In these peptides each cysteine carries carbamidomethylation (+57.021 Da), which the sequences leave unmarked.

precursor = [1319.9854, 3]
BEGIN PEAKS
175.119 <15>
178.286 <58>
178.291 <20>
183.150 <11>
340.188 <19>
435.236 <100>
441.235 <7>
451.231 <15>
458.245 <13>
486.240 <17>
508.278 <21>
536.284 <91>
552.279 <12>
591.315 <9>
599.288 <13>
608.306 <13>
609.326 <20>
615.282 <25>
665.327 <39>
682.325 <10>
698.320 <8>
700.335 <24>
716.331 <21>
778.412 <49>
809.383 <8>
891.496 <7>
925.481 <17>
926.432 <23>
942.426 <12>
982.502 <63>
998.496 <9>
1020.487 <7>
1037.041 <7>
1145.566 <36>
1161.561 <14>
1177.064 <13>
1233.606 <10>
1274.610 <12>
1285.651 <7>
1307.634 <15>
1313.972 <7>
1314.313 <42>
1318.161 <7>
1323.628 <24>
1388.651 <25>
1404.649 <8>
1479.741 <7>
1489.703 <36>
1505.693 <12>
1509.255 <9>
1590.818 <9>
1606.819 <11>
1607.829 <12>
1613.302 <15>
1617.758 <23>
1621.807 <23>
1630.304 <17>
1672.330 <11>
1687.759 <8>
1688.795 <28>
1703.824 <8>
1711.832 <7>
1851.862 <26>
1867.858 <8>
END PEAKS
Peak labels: 175.119 is y1; 435.236 is y3; 441.235 is internal IETP; 458.245 is a4; 486.240 is b4; 536.284 is y4; 608.306 is internal PEGPNI; 615.282 is b5; 665.327 is y5; 698.320 is b6-H2O; 716.331 is b6; 778.412 is y6; 809.383 is y13++; 925.481 is y7; 926.432 is y15++; 942.426 is b8; 982.502 is y8; 1145.566 is y9; 1274.610 is y10; 1313.972 is precursor-H2O+++; 1314.313 is precursor-NH3+++; 1318.161 is y23++; 1323.628 is b12; 1388.651 is y11; 1489.703 is y12; 1606.819 is b15; 1607.829 is b15 13C; 1613.302 is y29-NH3++; 1617.758 is y13; 1621.807 is y29++; 1672.330 is y30++; 1688.795 is y14; 1703.824 is b16-NH3; 1851.862 is y15
Top hit: VCP[+15.9949]IETPEGPNIGLINSLSVYAQTNEYGFLETPYR (70%)

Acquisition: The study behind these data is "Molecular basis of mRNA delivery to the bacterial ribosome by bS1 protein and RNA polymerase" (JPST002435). The sample is from Escherichia coli. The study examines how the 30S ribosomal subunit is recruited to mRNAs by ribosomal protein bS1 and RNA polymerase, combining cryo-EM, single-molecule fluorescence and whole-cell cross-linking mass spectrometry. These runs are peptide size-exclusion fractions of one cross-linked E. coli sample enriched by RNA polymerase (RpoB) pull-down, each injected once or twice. Experimental condition: fraction: peptide SEC fraction 6. Protein cleavage by trypsin. The instrument was Orbitrap Fusion Lumos, and the fragmentation method was HCD.